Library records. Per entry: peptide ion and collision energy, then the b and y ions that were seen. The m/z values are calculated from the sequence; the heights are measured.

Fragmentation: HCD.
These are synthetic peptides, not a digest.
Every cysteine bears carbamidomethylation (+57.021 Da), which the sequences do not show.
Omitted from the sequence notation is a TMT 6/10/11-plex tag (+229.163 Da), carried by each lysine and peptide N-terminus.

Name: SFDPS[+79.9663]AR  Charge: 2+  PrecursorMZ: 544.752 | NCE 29
175.119 | 33 y1 / 246.156 | 18 y2 / 317.202 | 1 b1 / 510.207 | 6 y4 / 579.298 | 100 b3 /
843.349 | 4 b5 / 914.386 | 1 b6

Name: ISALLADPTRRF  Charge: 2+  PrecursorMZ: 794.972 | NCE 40
166.086 | 12 y1 / 322.187 | 33 y2 / 343.254 | 81 b1 / 430.286 | 64 b2 / 478.288 | 5 y3 /
501.323 | 88 b3 / 614.407 | 81 b4 / 676.389 | 100 y5 / 712.433 | 7 b11^2+ / 727.492 | 45 b5 /
798.529 | 19 b6 / 913.556 | 100 b7 / 1246.690 | 5 y11 / 1267.757 | 5 b10

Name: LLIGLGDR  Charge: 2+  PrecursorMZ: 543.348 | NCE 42
175.119 | 100 y1 / 290.146 | 4 y2 / 343.254 | 54 b1 / 347.167 | 3 y3 / 456.338 | 53 b2 /
460.251 | 4 y4 / 517.273 | 18 y5 / 569.422 | 18 b3 / 626.444 | 43 b4 / 630.357 | 14 y6 /
739.528 | 7 b5 / 743.441 | 24 y7 / 796.549 | 4 b6 / 911.576 | 13 b7